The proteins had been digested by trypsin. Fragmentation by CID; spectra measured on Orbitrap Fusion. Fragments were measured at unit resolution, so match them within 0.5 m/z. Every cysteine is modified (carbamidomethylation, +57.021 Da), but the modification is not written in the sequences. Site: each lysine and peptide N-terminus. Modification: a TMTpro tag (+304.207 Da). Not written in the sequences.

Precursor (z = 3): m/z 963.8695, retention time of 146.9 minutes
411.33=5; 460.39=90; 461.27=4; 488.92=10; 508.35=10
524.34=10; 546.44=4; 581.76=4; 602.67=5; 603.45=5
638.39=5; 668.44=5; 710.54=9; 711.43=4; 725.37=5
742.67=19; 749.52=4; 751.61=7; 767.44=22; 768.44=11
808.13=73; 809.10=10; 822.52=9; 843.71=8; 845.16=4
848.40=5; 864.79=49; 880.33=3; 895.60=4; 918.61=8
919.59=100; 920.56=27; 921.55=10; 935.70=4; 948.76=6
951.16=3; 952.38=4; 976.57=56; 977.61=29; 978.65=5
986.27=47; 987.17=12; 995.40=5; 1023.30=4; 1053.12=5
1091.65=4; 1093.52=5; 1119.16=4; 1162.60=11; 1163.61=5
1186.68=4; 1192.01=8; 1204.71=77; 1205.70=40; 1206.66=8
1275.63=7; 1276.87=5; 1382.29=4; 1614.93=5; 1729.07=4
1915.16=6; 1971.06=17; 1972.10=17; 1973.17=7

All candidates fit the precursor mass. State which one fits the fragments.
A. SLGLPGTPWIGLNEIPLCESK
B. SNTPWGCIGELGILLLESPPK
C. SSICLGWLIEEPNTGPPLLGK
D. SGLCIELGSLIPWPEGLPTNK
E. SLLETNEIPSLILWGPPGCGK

Answer: E (SLLETNEIPSLILWGPPGCGK). Tally of matched b and y ions: 0 for A, 2 for B, 2 for C, 0 for D and 20 for E.

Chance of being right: 99%
Assignments: [(460.39, "y6^2"), (488.92, "y7^2"), (508.35, "y2"), (581.76, "y8^2"), (638.39, "y9^2"), (668.44, "y3"), (725.37, "y4"), (742.67, "b11-18^2 or y11-18^2"), (808.13, "b12^2"), (822.52, "y5"), (843.71, "y13^2"), (848.40, "b5"), (864.79, "b13^2"), (919.59, "y6"), (920.56, "y6 M+1"), (948.76, "b14-18^2"), (976.57, "y7"), (977.61, "y7 M+1"), (986.27, "b15^2"), (1091.65, "b7"), (1162.60, "y8"), (1163.61, "y8 M+1"), (1186.68, "b8-18"), (1192.01, "b19^2"), (1204.71, "b8"), (1205.70, "b8 M+1"), (1275.63, "y9"), (1614.93, "b12"), (1971.06, "b15"), (1972.10, "b15 M+1")]